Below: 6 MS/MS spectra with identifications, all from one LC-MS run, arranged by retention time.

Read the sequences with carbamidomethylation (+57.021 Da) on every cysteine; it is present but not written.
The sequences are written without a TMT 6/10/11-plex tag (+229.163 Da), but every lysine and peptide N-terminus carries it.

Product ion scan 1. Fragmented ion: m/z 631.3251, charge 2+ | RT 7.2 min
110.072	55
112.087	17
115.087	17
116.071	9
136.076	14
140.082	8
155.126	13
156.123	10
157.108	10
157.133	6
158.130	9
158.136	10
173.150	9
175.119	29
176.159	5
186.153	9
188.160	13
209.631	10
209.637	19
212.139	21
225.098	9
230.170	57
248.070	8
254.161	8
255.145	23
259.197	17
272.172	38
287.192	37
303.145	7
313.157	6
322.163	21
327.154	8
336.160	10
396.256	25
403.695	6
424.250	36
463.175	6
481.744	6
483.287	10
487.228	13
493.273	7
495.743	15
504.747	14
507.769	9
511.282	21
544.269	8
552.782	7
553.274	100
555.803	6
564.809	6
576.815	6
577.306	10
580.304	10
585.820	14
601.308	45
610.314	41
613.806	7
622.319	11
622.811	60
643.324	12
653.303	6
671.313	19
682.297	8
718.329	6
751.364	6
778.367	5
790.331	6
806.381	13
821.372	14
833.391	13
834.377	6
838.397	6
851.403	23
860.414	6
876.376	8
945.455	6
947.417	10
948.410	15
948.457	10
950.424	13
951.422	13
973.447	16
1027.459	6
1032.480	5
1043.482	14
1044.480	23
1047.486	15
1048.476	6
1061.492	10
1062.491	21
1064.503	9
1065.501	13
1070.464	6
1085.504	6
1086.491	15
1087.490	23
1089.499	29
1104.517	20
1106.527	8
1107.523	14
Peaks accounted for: y1 175.119 | y2 272.172 | y5 751.364 | y6 838.397 | b1 287.192 | b2 424.250 | b3 511.282 | b4 671.313 | b4++ 336.160 | b5 834.377 | b6++ 495.743 | b7++ 544.269 | y1-H2O 157.108 | y2-H2O 254.161 | y2-NH3 255.145 | y6-NH3 821.372 | b3-H2O 493.273 | b4-H2O 653.303 | b4-H2O++ 327.154 | b6-NH3 973.447 | b6-NH3++ 487.228 | a1 259.197 | a2 396.256 | a3 483.287 | a5 806.381 | p-H2O++ 622.319 | p-NH3++ 622.811 | imm. H 110.072 | imm. R-NH3 112.087 | imm. Y 136.076 | cleaved tag 230.170
Suggested sequence: GHSCYRPR
Conf.: 0.99
Other possibilities: none close
Calculated monoisotopic mass: 1260.6349 Da
Share of listed intensity explained: 40%
Backbone bonds with an ion: 7 of 7
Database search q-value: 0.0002
Source protein: Small ribosomal subunit protein eS6 (RPS6, P62753)

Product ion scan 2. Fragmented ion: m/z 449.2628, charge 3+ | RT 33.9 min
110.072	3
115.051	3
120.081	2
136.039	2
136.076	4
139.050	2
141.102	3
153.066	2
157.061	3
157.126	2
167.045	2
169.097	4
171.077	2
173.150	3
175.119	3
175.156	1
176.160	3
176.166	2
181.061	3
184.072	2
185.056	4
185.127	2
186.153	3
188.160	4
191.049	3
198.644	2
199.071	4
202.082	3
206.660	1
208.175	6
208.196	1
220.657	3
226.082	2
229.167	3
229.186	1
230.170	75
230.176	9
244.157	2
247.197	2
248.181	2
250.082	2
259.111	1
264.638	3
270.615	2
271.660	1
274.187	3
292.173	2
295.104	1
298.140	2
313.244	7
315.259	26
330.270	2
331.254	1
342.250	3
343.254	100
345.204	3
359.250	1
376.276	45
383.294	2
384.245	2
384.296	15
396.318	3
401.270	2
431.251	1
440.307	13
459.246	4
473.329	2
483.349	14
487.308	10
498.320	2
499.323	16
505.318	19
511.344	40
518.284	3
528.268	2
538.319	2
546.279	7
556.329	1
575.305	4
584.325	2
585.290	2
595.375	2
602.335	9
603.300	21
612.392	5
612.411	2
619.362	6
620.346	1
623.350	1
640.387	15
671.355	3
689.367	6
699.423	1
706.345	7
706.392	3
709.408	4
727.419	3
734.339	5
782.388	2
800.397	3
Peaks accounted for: y1 376.276 | y2 505.318 | y3 619.362 | y4 706.392 | b1 343.254 | b2 440.307 | b3 511.344 | b4 640.387 | b5 727.419 | y1-NH3 359.250 | y2-H2O 487.308 | y2-H2O++ 244.157 | y3-NH3 602.335 | y4-NH3 689.367 | b5-H2O 709.408 | a1 315.259 | a3 483.349 | a4 612.392 | a5 699.423 | int(PA-CO) 141.102 | int(PA) 169.097 | int(SN-H2O) 184.072 | int(SN) 202.082 | int(PAE) 298.140 | cleaved tag 230.170
Suggested sequence: LPAESNEK
Conf.: 0.99
Other possibilities: none close
Calculated monoisotopic mass: 1344.7655 Da
Share of listed intensity explained: 63%
Backbone bonds with an ion: 7 of 7
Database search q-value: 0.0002
Source protein: Oxysterol-binding protein 1 (OSBP, P22059)

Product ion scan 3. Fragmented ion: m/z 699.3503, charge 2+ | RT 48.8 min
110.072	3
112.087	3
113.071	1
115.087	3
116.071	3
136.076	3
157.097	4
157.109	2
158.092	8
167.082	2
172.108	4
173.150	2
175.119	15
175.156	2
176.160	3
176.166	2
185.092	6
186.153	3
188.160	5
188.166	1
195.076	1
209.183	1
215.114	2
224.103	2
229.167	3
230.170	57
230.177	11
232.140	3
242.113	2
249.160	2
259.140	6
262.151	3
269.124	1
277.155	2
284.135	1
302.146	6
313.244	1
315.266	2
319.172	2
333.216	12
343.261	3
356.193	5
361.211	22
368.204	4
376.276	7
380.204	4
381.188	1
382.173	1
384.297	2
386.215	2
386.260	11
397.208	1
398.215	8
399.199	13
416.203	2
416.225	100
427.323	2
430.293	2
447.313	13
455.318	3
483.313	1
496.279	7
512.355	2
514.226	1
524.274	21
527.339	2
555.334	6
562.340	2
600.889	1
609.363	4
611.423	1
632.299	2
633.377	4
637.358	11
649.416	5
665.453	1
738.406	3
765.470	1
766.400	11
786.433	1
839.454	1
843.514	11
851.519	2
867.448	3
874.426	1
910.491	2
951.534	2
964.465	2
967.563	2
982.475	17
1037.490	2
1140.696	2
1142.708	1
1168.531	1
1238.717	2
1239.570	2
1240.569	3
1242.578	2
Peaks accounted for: y1 175.119 | y2 232.140 | y3 319.172 | y4 416.225 | y6 632.299 | y8 874.426 | y9 1037.490 | b1 361.211 | b2 524.274 | b3 637.358 | b4 766.400 | b5 867.448 | b6 982.475 | y1-H2O 157.109 | y1-NH3 158.092 | y2-NH3 215.114 | y3-NH3 302.146 | y4-H2O 398.215 | y4-NH3 399.199 | y5-NH3 514.226 | b6-H2O 964.465 | a1 333.216 | a2 496.279 | a3 609.363 | a4 738.406 | a5 839.454 | int(PS-CO) 157.097 | int(PS-H2O) 167.082 | int(PS) 185.092 | int(PSG-H2O) 224.103 | int(PSG) 242.113 | int(YL-CO) 249.160 | int(YL) 277.155 | imm. R-NH3 112.087 | imm. Y 136.076 | cleaved tag 230.170
Suggested sequence: MYLETDPSGR
Conf.: 0.99
Other possibilities: none close
Calculated monoisotopic mass: 1396.6860 Da
Share of listed intensity explained: 66%
Backbone bonds with an ion: 9 of 9
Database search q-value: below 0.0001
Source protein: Scinderin (SCIN, Q9Y6U3)

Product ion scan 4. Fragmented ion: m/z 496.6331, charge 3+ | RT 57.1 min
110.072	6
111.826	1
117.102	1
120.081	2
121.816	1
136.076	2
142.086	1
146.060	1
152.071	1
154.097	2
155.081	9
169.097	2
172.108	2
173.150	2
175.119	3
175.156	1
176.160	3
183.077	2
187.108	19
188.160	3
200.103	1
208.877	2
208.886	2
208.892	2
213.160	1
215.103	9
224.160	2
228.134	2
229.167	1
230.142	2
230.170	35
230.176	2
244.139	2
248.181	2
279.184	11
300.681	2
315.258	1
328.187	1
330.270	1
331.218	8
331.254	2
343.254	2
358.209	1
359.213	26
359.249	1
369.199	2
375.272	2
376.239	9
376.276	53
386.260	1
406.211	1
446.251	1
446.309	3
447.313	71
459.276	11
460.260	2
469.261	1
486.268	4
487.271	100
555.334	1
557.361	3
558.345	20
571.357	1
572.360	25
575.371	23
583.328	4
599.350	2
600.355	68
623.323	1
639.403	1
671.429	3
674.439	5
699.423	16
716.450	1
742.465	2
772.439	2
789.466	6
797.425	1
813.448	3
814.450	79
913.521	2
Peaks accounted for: y1 376.276 | y2 447.313 | y2++ 224.160 | y3 575.371 | y4 674.439 | y5 789.466 | b1 359.213 | b2 487.271 | b3 600.355 | b4 699.423 | b5 814.450 | b6 913.521 | y1-NH3 359.249 | y3-H2O 557.361 | y3-NH3 558.345 | y5-NH3 772.439 | b2-H2O 469.261 | b3-NH3 583.328 | b5-NH3 797.425 | a1 331.218 | a2 459.276 | a3 572.360 | a4 671.429 | int(QA-CO) 172.108 | int(VD-CO) 187.108 | int(QA) 200.103 | int(LV) 213.160 | int(VD) 215.103 | int(VQ) 228.134 | int(LVD) 328.187 | cleaved tag 230.170
Suggested sequence: EQLVDVQAK
Conf.: 0.99
Other possibilities: none close
Calculated monoisotopic mass: 1486.8761 Da
Share of listed intensity explained: 83%
Backbone bonds with an ion: 8 of 8
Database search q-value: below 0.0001
Source protein: Hexokinase HKDC1 (HKDC1, Q2TB90)

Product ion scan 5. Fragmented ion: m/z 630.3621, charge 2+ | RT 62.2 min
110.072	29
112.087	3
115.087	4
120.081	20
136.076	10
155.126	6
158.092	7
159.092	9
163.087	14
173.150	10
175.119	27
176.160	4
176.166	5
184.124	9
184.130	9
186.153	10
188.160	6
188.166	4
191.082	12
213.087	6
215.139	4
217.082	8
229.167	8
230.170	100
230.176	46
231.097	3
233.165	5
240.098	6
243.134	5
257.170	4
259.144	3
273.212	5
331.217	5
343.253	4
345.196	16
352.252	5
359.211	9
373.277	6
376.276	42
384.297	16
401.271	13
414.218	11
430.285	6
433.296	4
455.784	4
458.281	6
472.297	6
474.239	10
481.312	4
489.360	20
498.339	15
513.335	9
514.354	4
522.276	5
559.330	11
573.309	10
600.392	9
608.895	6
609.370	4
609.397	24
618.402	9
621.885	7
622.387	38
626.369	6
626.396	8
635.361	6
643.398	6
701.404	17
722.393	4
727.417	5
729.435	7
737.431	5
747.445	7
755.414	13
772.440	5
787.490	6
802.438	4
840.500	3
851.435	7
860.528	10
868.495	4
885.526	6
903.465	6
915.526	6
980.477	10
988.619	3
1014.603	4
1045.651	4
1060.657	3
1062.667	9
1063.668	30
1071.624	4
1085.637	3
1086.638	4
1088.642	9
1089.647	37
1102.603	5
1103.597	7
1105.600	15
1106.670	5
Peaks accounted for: y1 175.119 | y8 802.438 | y9 915.526 | b1 345.196 | b2 458.281 | b3 559.330 | b5 701.404 | b7 885.526 | y1-NH3 158.092 | a2 430.285 | imm. R-NH3 112.087 | cleaved tag 230.170
Suggested sequence: DITAALAAER
Conf.: 0.90
Other possibilities: none close
Calculated monoisotopic mass: 1258.7084 Da
Share of listed intensity explained: 20%
Backbone bonds with an ion: 6 of 9
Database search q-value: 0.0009
Source protein: Dynamin-1 (DNM1, Q05193)
Probable co-eluting peptide: EYLSEEVQAVHK/3 at m/z 630.68, with y1 376.276 | y2 513.335 | b2 522.276 | b3 635.361 | b4 722.393 | b5 851.435 | b6 980.477

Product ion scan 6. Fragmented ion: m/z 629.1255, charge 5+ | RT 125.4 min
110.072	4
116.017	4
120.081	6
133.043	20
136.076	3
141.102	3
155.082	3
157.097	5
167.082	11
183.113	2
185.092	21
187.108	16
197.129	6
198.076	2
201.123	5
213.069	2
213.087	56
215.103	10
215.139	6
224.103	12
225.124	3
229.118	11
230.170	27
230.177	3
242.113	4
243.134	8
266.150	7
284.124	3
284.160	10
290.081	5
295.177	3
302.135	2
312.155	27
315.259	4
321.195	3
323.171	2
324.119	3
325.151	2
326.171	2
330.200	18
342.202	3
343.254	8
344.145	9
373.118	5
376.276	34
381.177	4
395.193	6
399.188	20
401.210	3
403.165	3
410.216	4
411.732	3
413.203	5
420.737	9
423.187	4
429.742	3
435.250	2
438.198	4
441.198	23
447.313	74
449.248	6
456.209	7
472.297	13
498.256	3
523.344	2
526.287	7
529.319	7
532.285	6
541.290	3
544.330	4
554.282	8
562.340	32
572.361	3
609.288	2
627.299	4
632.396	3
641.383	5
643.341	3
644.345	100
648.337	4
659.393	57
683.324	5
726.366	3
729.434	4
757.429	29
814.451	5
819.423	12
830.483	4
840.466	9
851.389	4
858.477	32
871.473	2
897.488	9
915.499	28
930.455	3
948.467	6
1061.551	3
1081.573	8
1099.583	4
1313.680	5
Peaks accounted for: y1 376.276 | y2 447.313 | y3 562.340 | y4 659.393 | y4++ 330.200 | y5 819.423 | y5++ 410.216 | y6 948.467 | y7 1061.551 | b1 343.254 | b2 472.297 | b3 529.319 | b4 644.345 | b5 757.429 | b6 858.477 | b7 915.499 | b9 1099.583 | b11 1313.680 | y3-H2O 544.330 | y4-H2O 641.383 | y4-H2O++ 321.195 | y5-H2O++ 401.210 | y6-H2O 930.455 | b6-H2O 840.466 | b7-H2O 897.488 | b9-H2O 1081.573 | a1 315.259 | a5 729.434 | a6 830.483 | int(GP) 155.082 | int(PS-CO) 157.097 | int(PS-H2O) 167.082 | int(PS) 185.092 | int(SV) 187.108 | int(VP) 197.129 | int(DL-CO) 201.123 | int(PD) 213.087 | int(VD) 215.103 | int(LT) 215.139 | int(GPS-H2O) 224.103 | int(EL-H2O) 225.124 | int(DL) 229.118 | int(GPS) 242.113 | int(EL) 243.134 | int(PSV-H2O) 266.150 | int(PDA) 284.124 | int(PSV) 284.160 | int(EC) 290.081 | int(SVD) 302.135 | int(VPD) 312.155 | int(EVP) 326.171 | int(VEL) 342.202 | int(DVE) 344.145 | int(CPD) 373.118 | int(PSVD) 399.188 | int(LEC) 403.165 | int(EVPD) 441.198 | int(PSVDV) 498.256 | int(PDVEL) 554.282 | int(PSVDVE) 627.299 | int(PDVELE) 683.324 | imm. C(cam) 133.043 | cleaved tag 230.170
Suggested sequence: LEGDLTGPSVDVEVPDVELECPDAK
Conf.: 0.99
Other possibilities: none close
Calculated monoisotopic mass: 3140.5841 Da
Share of listed intensity explained: 86%
Backbone bonds with an ion: 16 of 24
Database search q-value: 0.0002
Source protein: Neuroblast differentiation-associated protein AHNAK (AHNAK, Q09666)

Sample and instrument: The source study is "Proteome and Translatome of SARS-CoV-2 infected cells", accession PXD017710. Taxon: Homo sapiens. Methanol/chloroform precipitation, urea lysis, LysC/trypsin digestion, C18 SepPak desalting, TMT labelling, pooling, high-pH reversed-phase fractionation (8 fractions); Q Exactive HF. The sample: run type: fraction series; material: cells; fraction: 3. Digested with trypsin. For these measurements the instrument was Q Exactive HF and fragmentation was done by HCD.